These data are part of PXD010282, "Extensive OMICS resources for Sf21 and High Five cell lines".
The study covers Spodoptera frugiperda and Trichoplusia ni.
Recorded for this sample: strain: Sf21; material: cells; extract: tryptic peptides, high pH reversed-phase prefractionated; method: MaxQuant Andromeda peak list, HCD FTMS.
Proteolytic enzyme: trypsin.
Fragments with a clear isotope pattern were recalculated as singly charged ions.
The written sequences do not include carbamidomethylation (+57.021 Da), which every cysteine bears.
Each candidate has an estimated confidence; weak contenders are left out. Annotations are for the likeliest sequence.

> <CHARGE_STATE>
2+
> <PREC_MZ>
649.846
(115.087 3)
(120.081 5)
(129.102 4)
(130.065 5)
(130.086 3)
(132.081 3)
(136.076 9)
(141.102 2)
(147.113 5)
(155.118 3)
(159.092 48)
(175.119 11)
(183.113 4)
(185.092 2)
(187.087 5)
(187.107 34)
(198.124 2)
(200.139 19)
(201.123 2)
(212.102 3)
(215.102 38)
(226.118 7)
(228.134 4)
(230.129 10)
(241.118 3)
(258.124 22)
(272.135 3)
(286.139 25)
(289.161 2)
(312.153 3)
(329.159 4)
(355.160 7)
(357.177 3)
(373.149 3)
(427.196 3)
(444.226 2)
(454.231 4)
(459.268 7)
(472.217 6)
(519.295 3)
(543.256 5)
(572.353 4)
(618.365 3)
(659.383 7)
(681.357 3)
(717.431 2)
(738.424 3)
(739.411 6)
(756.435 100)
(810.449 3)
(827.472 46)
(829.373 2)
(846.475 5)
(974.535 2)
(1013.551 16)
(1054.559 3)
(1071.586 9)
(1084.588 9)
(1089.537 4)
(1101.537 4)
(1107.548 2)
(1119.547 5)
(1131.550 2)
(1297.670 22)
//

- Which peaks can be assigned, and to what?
  175.119 y1; 289.161 y2; 459.268 y4; 572.353 y5; 659.383 y6; 756.435 y7; 827.472 y8; 1013.551 y9; 1084.588 y10; 215.102 b2; 286.139 b3; 472.217 b4; 543.256 b5; 272.135 y2-NH3; 738.424 y7-H2O; 739.411 y7-NH3; 810.449 y8-NH3; 1107.548 b11-NH3; 187.107 a2; 444.226 a4; 183.113 internal SL-H2O; 185.092 internal PS; 200.139 internal LN-CO; 201.123 internal SL; 228.134 internal LN; 230.129 internal AW-CO; 258.124 internal AW; 329.159 internal AWA; 159.092 Imm-W

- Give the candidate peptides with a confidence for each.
  DVAWAPSLGLNR 99%